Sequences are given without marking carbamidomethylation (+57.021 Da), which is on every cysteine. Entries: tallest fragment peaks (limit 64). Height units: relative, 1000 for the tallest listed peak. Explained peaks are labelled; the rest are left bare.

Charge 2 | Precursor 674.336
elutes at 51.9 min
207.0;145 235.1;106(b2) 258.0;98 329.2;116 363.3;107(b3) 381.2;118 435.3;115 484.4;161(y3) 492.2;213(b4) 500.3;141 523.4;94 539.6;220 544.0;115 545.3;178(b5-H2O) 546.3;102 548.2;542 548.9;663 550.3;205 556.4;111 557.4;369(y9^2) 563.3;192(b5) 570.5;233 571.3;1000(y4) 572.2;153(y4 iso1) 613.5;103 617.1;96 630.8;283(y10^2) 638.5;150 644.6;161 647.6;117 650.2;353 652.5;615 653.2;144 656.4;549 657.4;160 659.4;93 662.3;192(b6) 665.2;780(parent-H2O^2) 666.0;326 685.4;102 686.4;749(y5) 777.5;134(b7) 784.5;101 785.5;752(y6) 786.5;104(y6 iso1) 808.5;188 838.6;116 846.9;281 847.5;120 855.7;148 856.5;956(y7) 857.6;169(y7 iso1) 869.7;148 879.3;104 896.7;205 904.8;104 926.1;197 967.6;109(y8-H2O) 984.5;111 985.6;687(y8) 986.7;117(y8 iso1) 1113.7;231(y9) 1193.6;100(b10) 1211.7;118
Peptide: SFQEAVDSYR(+10)K(+8), probability 99%
Mods: a heavy SILAC label on R10 and a heavy SILAC label on K11
Formula: C46[13C]12H88N10[15N]6O20
Calculated monoisotopic mass: 1346.6585 Da
Explained intensity: 50%
Bond coverage: 9 of 10
Protein's organism: Staphylococcus aureus
Residues whose order the peaks leave open: Y9-R10

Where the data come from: The sample was obtained from Staphylococcus aureus subsp. aureus str. Newman. Digestion protease: trypsin. Fragmentation used: CID. Low-resolution MS/MS; allow 0.5 m/z on fragment masses.